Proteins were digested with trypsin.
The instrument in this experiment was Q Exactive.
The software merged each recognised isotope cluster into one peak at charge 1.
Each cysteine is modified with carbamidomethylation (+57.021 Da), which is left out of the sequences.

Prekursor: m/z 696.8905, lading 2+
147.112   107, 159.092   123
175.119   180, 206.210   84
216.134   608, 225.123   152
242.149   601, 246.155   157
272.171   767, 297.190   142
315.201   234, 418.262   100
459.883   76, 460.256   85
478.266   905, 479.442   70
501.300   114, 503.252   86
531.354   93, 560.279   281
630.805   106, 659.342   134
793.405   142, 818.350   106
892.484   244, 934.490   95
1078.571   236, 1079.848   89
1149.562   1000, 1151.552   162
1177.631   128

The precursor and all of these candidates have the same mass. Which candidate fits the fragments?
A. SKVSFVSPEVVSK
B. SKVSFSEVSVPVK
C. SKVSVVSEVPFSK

Answer: C
Looking at matched b and y ions, we get 5 for A, 5 for B and 8 for C.

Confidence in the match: 0.99
Ion assignments: 147.112 is y1, 216.134 is b2, 297.190 is b3-H2O, 315.201 is b3, 460.256 is y4-H2O, 478.266 is y4, 501.300 is b5, 793.405 is y7, 1078.571 is y10, 1177.631 is y11